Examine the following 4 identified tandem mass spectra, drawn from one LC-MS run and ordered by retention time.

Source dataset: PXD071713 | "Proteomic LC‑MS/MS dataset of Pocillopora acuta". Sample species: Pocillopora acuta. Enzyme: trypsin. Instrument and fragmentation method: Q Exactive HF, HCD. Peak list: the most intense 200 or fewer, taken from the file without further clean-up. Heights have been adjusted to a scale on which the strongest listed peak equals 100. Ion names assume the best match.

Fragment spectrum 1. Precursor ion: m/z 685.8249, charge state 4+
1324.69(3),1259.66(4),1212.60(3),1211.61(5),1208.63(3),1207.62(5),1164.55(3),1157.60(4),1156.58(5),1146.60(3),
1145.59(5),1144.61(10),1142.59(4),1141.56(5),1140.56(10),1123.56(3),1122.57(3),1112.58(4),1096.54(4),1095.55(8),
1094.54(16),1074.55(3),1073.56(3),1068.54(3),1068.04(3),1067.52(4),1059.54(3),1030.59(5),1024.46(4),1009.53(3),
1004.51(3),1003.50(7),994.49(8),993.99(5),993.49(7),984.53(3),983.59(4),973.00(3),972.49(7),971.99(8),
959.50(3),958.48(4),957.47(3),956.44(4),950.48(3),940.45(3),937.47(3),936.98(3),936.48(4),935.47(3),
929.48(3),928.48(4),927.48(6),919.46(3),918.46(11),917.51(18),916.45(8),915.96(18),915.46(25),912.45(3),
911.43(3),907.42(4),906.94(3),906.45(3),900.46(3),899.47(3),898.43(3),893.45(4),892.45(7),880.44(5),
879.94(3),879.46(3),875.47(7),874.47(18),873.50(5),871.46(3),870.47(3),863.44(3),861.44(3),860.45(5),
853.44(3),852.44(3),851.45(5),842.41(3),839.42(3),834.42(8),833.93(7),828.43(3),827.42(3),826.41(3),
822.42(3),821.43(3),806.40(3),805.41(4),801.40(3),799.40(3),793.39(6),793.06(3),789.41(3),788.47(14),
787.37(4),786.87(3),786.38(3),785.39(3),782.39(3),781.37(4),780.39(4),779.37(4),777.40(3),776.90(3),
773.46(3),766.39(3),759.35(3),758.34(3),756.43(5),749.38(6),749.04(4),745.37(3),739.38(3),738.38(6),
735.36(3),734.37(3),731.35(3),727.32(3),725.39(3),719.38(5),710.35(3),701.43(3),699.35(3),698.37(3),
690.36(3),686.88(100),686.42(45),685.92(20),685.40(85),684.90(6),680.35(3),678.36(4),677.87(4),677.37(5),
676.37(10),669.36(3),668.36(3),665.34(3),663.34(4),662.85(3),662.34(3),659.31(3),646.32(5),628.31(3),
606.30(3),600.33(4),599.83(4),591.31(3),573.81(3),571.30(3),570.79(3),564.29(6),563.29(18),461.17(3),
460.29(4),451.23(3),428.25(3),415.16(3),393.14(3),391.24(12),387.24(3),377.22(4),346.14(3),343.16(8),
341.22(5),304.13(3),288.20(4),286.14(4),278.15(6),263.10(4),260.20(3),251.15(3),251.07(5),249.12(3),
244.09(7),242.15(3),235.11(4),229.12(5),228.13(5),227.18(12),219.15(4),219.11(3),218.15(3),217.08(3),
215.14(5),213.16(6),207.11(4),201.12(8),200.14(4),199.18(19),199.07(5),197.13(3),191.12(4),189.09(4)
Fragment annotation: 278.15 = y(2)+ +MK | 377.22 = y(3)+ +V | 563.29 = y(5)+ +GE | 676.37 = y(6)+ +I | 805.41 = y(7)+ +E | 892.45 = y(8)+ +S | 993.49 = y(9)+ +T | 1094.54 = y(10)+ +T | 1207.62 = y(11)+ +I | 879.94 = y(16)++ | 936.48 = y(17)++ +L | 1067.52 = y(19)++ +FD | 793.06 = y(21)+++ +DQ | 217.08 = b(2)+ +ES | 749.38 = y(14)-H2O++ | 927.48 = y(17)-H2O++ | 199.07 = b(2)-H2O+ | 346.14 = b(3)-H2O+ | 461.17 = b(4)-H2O+ | 1024.46 = b(18)-NH3++ | 189.09 = a(2)+ | 564.29 = y(5)+ isotope | 677.37 = y(6)+ isotope | 793.39 = y(21)+++ isotope | 880.44 = y(16)++ isotope | 936.98 = y(17)++ isotope | 937.47 = y(17)++ 2nd isotope | 1095.55 = y(10)+ isotope | 1096.54 = y(10)+ 2nd isotope | 1208.63 = y(11)+ isotope
Top candidate: ESFDQFDLDKNGHITTSEIGEVMK (fairly confident)

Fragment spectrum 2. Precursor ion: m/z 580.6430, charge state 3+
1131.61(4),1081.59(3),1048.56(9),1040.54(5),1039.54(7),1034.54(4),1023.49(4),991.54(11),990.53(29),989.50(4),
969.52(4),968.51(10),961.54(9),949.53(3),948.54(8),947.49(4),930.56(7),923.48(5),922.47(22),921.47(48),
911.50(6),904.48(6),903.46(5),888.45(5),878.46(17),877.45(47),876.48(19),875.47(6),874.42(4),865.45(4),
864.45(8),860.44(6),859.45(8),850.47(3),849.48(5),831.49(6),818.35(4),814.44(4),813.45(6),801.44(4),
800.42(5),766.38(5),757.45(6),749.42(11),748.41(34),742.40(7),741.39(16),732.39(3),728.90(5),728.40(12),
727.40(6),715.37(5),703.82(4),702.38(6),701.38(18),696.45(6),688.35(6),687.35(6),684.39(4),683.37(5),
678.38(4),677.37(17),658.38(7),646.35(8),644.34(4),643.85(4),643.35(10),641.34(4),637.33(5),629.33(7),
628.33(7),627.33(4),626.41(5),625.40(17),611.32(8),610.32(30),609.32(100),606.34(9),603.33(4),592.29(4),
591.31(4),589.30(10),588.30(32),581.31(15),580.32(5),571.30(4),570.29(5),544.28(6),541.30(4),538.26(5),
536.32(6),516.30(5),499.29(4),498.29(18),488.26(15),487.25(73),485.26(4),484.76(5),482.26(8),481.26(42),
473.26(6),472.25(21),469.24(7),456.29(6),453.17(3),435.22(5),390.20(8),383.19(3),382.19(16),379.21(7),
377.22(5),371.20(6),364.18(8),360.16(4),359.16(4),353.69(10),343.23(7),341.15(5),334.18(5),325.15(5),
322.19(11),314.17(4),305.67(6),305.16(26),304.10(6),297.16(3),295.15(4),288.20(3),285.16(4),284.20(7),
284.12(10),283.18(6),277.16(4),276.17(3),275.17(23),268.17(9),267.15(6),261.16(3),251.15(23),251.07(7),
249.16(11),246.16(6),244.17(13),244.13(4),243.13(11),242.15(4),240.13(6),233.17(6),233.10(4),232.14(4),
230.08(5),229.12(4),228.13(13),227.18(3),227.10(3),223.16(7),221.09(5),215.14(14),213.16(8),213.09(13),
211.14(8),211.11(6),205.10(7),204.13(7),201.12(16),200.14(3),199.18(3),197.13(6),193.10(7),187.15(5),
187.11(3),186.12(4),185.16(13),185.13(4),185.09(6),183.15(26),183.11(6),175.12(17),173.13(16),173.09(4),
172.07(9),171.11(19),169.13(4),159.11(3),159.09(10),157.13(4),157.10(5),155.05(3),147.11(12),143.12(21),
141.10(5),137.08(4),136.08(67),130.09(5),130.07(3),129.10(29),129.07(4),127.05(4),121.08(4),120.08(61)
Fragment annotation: 147.11 = y(1)+ +K | 204.13 = y(2)+ +G | 275.17 = y(3)+ +A | 390.20 = y(4)+ +D | 487.25 = y(5)+ +P | 244.13 = y(5)++ | 588.30 = y(6)+ +T | 701.38 = y(7)+ +L | 864.45 = y(8)+ +Y | 921.47 = y(9)+ +G | 1034.54 = y(10)+ +L | 1131.61 = y(11)+ +P | 251.15 = b(2)+ +HL | 382.19 = b(3)+ +M | 481.26 = b(4)+ +V | 609.32 = b(5)+ +Q | 305.16 = b(5)++ | 353.69 = b(6)++ +P | 876.48 = b(8)+ +LG | 1039.54 = b(9)+ +Y | 129.10 = y(1)-H2O+ | 130.09 = y(1)-NH3+ | 186.12 = y(2)-H2O+ | 187.11 = y(2)-NH3+ | 469.24 = y(5)-H2O+ | 570.29 = y(6)-H2O+ | 683.37 = y(7)-H2O+ | 903.46 = y(9)-H2O+ | 364.18 = b(3)-H2O+ | 591.31 = b(5)-H2O+ | 592.29 = b(5)-NH3+ | 801.44 = b(7)-H2O+ | 859.45 = b(8)-NH3+ | 223.16 = a(2)+ | 129.07 = internal-AG | 183.15 = internal-PL-CO | 185.09 = internal-PD-CO | 187.15 = internal-LT-CO | 193.10 = internal-GY-CO | 197.13 = internal-LT-H2O | 200.14 = internal-VQ-CO | 211.14 = internal-PL | 213.09 = internal-PD | 215.14 = internal-LT | 221.09 = internal-GY | 228.13 = internal-VQ | 249.16 = internal-YL-CO | 268.17 = internal-PLG | 277.16 = internal-YL | 284.12 = internal-PDA | 334.18 = internal-LGY | 341.15 = internal-PDAG | 435.22 = internal-GYLT | 136.08 = Y immonium | 137.08 = Y immonium isotope | 276.17 = y(3)+ isotope | 305.67 = b(5)++ isotope | 383.19 = b(3)+ isotope | 482.26 = b(4)+ isotope | 488.26 = y(5)+ isotope | 589.30 = y(6)+ isotope | 610.32 = b(5)+ isotope | 611.32 = b(5)+ 2nd isotope | 702.38 = y(7)+ isotope | 865.45 = y(8)+ isotope | 922.47 = y(9)+ isotope | 923.48 = y(9)+ 2nd isotope | 1040.54 = b(9)+ isotope
Top candidate: HLMVQPLGYLTPDAGK (confident)
Likely co-fragmented peptide: AVIEAANLFGR [z=2] - 171.11 = b(2)+ | 175.12 = y(1)+ | 232.14 = y(2)+ | 284.20 = b(3)+ | 379.21 = y(3)+ | 606.34 = y(5)+ | 677.37 = y(6)+ | 748.41 = y(7)+ | 877.45 = y(8)+

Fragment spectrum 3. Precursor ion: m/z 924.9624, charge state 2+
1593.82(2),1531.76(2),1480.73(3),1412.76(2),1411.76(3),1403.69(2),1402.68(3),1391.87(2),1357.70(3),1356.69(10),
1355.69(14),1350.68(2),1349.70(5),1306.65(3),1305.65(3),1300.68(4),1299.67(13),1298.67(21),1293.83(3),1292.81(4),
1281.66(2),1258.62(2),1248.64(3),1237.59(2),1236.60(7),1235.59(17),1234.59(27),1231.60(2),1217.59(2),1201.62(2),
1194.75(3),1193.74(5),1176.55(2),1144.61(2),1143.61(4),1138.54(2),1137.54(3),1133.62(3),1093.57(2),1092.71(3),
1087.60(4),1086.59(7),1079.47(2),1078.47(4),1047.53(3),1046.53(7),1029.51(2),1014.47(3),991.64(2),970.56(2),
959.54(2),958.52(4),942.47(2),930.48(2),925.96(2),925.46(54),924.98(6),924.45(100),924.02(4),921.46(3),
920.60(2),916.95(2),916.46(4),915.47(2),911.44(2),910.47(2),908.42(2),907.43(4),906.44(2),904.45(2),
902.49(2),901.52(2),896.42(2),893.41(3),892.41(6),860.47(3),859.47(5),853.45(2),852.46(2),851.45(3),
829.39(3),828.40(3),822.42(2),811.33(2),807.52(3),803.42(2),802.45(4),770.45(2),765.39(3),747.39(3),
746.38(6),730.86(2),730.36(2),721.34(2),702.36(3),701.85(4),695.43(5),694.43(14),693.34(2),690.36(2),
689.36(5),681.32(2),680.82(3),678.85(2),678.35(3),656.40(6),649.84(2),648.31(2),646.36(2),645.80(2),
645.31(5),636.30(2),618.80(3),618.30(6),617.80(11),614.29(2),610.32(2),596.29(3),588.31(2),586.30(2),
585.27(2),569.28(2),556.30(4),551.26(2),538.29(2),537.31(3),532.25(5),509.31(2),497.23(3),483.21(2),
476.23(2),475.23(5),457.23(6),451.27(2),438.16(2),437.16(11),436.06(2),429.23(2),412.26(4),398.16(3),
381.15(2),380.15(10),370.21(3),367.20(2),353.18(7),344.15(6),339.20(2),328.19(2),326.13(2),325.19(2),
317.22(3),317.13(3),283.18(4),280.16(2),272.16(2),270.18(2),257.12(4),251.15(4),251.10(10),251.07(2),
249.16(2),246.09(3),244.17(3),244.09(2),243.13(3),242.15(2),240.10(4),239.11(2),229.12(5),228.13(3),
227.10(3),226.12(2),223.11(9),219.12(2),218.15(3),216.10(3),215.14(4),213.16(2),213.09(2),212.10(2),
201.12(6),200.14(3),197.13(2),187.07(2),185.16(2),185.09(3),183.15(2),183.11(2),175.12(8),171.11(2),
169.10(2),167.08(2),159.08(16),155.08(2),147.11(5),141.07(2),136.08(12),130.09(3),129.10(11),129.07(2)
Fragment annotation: 147.11 = y(1)+ +K | 218.15 = y(2)+ +A | 317.22 = y(3)+ +V | 656.40 = y(6)+ +PEI | 970.56 = y(9)+ +SLN | 1133.62 = y(10)+ +Y | 1248.64 = y(11)+ +D | 1349.70 = y(12)+ +T | 240.10 = b(2)+ +[Gln->pyro-Glu]-QQ | 353.18 = b(3)+ +L | 129.10 = y(1)-H2O+ | 130.09 = y(1)-NH3+ | 200.14 = y(2)-H2O+ | 201.12 = y(2)-NH3+ | 212.10 = a(2)+ | 325.19 = a(3)+ | 136.08 = Y immonium
Top candidate: [Gln->pyro-Glu]-QQLM[Oxidation]TDYSLNPEIVAK (fairly confident)

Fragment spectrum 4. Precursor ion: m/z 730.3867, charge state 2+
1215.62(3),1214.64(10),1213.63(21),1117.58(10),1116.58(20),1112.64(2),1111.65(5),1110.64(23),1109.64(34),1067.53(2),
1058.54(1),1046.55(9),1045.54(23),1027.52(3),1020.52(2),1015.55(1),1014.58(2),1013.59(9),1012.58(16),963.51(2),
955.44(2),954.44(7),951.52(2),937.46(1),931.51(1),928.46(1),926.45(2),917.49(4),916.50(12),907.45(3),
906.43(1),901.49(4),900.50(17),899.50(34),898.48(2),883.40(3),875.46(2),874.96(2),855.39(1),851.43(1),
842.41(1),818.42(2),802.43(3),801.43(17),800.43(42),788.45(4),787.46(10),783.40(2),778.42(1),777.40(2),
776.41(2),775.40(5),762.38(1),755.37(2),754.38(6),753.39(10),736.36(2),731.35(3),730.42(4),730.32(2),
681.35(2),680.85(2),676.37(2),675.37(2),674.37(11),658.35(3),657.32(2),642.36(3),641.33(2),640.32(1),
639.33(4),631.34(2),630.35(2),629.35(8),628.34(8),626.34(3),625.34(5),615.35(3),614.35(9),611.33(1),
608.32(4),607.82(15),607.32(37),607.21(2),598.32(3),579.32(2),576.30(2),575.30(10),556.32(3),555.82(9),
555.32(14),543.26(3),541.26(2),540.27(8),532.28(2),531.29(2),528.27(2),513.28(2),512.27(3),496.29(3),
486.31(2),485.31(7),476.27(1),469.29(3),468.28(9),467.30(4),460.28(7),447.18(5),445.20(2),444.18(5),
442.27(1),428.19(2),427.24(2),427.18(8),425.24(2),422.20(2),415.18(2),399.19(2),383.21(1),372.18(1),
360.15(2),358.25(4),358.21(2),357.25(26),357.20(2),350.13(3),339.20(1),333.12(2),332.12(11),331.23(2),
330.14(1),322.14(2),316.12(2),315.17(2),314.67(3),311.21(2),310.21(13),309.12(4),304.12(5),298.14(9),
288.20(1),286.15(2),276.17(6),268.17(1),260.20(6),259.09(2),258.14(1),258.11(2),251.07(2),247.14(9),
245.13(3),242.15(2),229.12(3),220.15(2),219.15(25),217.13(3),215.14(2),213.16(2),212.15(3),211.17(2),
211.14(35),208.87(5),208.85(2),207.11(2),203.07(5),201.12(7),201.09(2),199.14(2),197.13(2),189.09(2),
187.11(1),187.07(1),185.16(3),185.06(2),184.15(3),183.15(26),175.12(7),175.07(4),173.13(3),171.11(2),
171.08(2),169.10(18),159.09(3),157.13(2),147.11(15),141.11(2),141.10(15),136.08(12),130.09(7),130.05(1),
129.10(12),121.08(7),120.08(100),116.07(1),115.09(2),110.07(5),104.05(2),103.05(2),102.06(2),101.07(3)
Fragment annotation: 147.11 = y(1)+ +K | 260.20 = y(2)+ +I | 331.23 = y(3)+ +A | 460.28 = y(4)+ +E | 575.30 = y(5)+ +D | 674.37 = y(6)+ +V | 787.46 = y(7)+ +L | 916.50 = y(8)+ +E | 1045.54 = y(9)+ +E | 1116.58 = y(10)+ +A | 1213.63 = y(11)+ +P | 607.32 = y(11)++ | 680.85 = y(12)++ +F | 247.14 = b(2)+ +VF | 129.10 = y(1)-H2O+ | 130.09 = y(1)-NH3+ | 442.27 = y(4)-H2O+ | 898.48 = y(8)-H2O+ | 1027.52 = y(9)-H2O+ | 598.32 = y(11)-H2O++ | 219.15 = a(2)+ | 298.14 = internal-PAE | 372.18 = internal-EEL | 415.18 = internal-VDEA | 427.18 = internal-PAEE | 540.27 = internal-PAEEL | 639.33 = internal-PAEELV | 102.06 = E immonium | 120.08 = F immonium | 121.08 = F immonium isotope | 220.15 = a(2)+ isotope | 428.19 = internal-PAEE isotope | 576.30 = y(5)+ isotope | 607.82 = y(11)++ isotope | 608.32 = y(11)++ 2nd isotope | 675.37 = y(6)+ isotope | 681.35 = y(12)++ isotope | 917.49 = y(8)+ isotope | 1046.55 = y(9)+ isotope | 1117.58 = y(10)+ isotope | 1214.64 = y(11)+ isotope
Top candidate: VFPAEELVDEAIK (confident)
Likely co-fragmented peptide: DSFPLVWEQPLK [z=2] - 203.07 = b(2)+ | 350.13 = b(3)+ | 357.25 = y(3)+ | 447.18 = b(4)+ | 485.31 = y(4)+ | 614.35 = y(5)+ | 800.43 = y(6)+ | 899.50 = y(7)+ | 1012.58 = y(8)+ | 1109.64 = y(9)+